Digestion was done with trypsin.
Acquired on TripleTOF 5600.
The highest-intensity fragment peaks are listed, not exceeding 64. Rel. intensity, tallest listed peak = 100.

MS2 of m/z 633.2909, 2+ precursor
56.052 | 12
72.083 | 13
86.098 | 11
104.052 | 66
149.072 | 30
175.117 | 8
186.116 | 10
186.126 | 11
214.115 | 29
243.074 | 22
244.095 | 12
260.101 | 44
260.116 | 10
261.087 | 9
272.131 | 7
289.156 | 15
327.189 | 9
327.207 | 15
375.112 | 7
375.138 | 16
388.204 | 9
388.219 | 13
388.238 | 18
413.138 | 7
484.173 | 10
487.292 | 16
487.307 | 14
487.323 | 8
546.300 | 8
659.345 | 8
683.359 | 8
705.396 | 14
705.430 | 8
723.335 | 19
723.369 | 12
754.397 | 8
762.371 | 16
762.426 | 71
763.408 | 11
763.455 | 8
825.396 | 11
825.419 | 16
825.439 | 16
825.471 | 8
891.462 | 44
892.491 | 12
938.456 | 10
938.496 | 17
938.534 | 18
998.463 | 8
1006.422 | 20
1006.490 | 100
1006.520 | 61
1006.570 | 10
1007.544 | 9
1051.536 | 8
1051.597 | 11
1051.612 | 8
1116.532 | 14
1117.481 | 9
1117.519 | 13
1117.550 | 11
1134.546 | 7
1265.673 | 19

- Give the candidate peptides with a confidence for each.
  MQDEGAFVVNR (0.99)

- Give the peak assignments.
  72.08 is immonium V | 104.05 is immonium M | 175.12 is y1 | 186.13 is internal-VN-CO | 214.12 is internal-VN | 243.07 is b2-NH3 | 244.10 is internal-QD | 260.10 is b2 | 272.13 is y2-NH3 | 289.16 is y2 | 375.14 is b3 | 388.24 is y3 | 487.29 is y4 | 705.40 is y6 | 762.43 is y7 | 891.46 is y8 | 1006.49 is y9 | 1116.53 is y10-H2O | 1117.52 is y10-NH3 | 1117.55 is y10-H2O 13C | 1134.55 is y10

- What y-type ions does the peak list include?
  y1, y2, y3, y4, y6, y7, y8, y9 and y10.

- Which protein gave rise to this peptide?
  LSU ribosomal protein L29P (Lreu_1735, A5VMA0, Limosilactobacillus reuteri), residues 297 to 307.

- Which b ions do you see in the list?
  b2 and b3.